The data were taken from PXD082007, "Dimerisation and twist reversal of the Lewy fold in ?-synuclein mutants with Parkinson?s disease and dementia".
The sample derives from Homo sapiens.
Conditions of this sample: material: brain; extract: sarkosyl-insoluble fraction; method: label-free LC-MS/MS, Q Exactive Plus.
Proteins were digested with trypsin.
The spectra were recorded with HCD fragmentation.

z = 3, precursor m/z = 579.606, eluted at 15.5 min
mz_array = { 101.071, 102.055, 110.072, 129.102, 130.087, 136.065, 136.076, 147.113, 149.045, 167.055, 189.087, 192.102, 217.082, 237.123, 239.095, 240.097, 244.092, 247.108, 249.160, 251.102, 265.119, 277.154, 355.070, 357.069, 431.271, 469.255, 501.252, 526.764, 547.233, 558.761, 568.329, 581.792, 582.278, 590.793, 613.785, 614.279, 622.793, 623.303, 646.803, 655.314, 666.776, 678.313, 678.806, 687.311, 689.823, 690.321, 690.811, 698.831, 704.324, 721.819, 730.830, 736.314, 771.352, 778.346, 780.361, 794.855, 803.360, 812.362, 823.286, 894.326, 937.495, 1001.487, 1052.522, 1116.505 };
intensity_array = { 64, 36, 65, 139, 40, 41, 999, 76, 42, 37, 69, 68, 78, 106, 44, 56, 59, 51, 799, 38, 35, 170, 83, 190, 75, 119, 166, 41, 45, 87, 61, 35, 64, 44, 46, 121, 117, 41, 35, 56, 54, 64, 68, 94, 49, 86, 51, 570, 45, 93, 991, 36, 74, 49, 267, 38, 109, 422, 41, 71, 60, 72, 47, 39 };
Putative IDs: {"IYSEQDTGQM[+15.9949]HRQK": "99%"}
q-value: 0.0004
Source protein: Pyruvate carboxylase, mitochondrial (PC, P11498)
Protein's organism: Homo sapiens
Order not fixed by the main ion series: T7-M10, R12-Q13
Ions assigned:
Imm-Q: 101.071
Imm-E: 102.055
Imm-H: 110.072
y1-H2O: 129.102
y1-NH3: 130.087
Imm-Y: 136.076
y1: 147.113
int SE-CO: 189.087
int SE: 217.082
int QD: 244.092
a2: 249.160
int YS: 251.102
b2: 277.154
y3: 431.271
y8++: 501.252
y9-CH4SO++: 526.764
y9++: 558.761
y4: 568.329
y10-CH4SO++: 590.793
y10-H2O++: 613.785
y10-NH3++: 614.279
y10++: 622.793
y11-CH4SO++: 655.314
y11-H2O++: 678.313
y11-NH3++: 678.806
y11++: 687.311
y12-CH4SO++: 698.831
y12-H2O++: 721.819
y12++: 730.830
b6: 736.314
y13-CH4SO++: 780.361
y13-H2O++: 803.360
y13++: 812.362
y8-CH4SO: 937.495
y8: 1001.487
y9-CH4SO: 1052.522
y9: 1116.505